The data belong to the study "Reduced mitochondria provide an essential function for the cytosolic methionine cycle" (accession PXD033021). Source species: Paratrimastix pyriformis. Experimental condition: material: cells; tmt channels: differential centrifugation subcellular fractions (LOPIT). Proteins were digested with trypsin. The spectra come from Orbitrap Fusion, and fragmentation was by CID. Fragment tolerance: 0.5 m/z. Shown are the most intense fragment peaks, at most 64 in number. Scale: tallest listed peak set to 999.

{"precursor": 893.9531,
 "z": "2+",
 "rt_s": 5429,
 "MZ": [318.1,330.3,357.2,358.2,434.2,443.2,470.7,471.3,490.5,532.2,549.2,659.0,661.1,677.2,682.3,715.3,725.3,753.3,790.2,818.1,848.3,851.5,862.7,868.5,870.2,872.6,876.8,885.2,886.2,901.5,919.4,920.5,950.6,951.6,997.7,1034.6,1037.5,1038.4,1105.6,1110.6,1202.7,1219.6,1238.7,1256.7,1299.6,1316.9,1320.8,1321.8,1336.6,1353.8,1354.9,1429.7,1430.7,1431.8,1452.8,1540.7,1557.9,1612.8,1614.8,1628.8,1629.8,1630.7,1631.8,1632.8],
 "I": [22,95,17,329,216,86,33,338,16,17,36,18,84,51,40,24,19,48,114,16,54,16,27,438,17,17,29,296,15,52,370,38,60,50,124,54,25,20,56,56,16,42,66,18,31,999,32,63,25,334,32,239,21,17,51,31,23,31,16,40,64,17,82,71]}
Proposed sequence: [+229.1629]-QLPNADELQDVC[+57.0215]R
P(correct): 0.99
Chemical formula: C71[13C]4H124N21[15N]O26S | Calculated monoisotopic mass: 1785.8882 Da | Intensity explained: 82% | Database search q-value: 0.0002 | Protein match: rRNA-processing protein PIN domain protein (PAPYR_10415, A0ABQ8UBQ0) | Position in protein: 109-121 | Protein's organism: Paratrimastix pyriformis | Precursor neutral mass: 1785.892 Da | Stretches of unproven order: none
Labelled peaks:
| m/z | ion |
|---|---|
| 1316.9 | y11 |
| 868.5 | b6 |
| 919.4 | y7 |
| 471.3 | b2 |
| 1353.8 | b10 |
| 358.2 | b1 |
| 885.2 | precursor-H2O^2+ |
| 1429.7 | y12 |
| 434.2 | y3 |
| 997.7 | b7 |
| 790.2 | y6 |
| 330.3 | a1 |
| 443.2 | a2 |
| 1238.7 | b9 |
| 1105.6 | y9 |
| 1110.6 | b8 |
| 1034.6 | y8 |
| 901.5 | y7-H2O |
| 677.2 | y5 |
| 1452.8 | b11 |
| 753.3 | b5 |
| 1219.6 | y10 |
| 682.3 | b4 |
| 920.5 | y7 iso1 |
| 549.2 | y4 |
| 1354.9 | b10 iso1 |
| 1612.8 | b12 |
| 1299.6 | y11-NH3 |
| 1336.6 | b10-NH3 |
| 715.3 | y12^2+ |
| 318.1 | y2-NH3 |
| 1430.7 | y12 iso1 |
| 851.5 | b6-NH3 |